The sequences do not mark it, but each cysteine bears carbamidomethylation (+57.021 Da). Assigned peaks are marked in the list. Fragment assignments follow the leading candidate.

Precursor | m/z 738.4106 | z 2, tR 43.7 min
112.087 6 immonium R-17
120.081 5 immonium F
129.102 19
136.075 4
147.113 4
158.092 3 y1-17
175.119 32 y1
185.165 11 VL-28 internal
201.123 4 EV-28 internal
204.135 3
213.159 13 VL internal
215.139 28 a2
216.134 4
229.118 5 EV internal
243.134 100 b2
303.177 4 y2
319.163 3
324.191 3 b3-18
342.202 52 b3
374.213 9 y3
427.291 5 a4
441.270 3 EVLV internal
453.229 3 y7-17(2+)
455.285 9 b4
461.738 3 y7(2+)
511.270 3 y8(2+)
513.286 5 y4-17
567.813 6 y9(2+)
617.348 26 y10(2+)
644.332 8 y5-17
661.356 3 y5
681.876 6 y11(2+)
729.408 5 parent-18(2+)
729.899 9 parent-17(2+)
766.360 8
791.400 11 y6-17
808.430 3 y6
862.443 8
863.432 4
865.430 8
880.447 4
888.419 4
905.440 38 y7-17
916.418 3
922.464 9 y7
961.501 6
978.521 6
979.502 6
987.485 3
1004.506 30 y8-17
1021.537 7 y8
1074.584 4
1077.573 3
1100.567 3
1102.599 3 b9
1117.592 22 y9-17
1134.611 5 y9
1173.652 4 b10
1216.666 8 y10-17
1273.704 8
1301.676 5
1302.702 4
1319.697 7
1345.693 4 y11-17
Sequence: LEVLVNFMRAQR (prob. 99%)
Modified residues: none | Order not shown by the fragments: M8-R9

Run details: Recorded for this sample: run type: standard. The fragments were produced by HCD. Material: synthetic peptides.